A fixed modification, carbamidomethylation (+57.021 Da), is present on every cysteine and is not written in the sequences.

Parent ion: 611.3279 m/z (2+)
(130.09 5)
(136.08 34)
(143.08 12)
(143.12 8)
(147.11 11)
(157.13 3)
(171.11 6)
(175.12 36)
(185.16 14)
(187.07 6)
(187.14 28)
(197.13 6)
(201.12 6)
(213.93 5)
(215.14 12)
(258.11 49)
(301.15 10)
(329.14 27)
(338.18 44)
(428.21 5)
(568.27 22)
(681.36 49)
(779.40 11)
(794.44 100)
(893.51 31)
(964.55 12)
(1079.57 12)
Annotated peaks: 794.44 y6 | 681.36 y5 | 258.11 b3 | 338.18 y2 | 175.12 y1 | 136.08 imm. Y | 893.51 y7 | 187.14 LT-CO internal | 329.14 b4 | 568.27 y4 | 1079.57 y9 | 143.08 b2 | 964.55 y8 | 215.14 LT internal | 301.15 a4 | 143.12 AV-CO internal | 171.11 AV internal | 187.07 AD internal | 197.13 LT-H2O internal | 428.21 b5
Leading candidate: AADAVLLTEYR
Confidence: confident
Also possible: none
PTMs: none | Elemental formula: C54H88N14O18 | Calculated monoisotopic mass: 1220.6401 Da | Intensity explained: 90% | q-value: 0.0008 | Order not fixed by the main ion series: T8-E9

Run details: Ancient dental calculus from individuals at archaeological sites in the Eastern Eurasian steppe was analysed by shotgun proteomics to detect dietary milk proteins. The aim was to date the onset of ruminant and horse dairying across about 5000 years. Conditions of this sample: organism: Homo sapiens (ancient); material: dental calculus; extract: demineralized, SP3 protein extraction. Proteins were cut into peptides with trypsin. The instrument in this experiment was Q Exactive.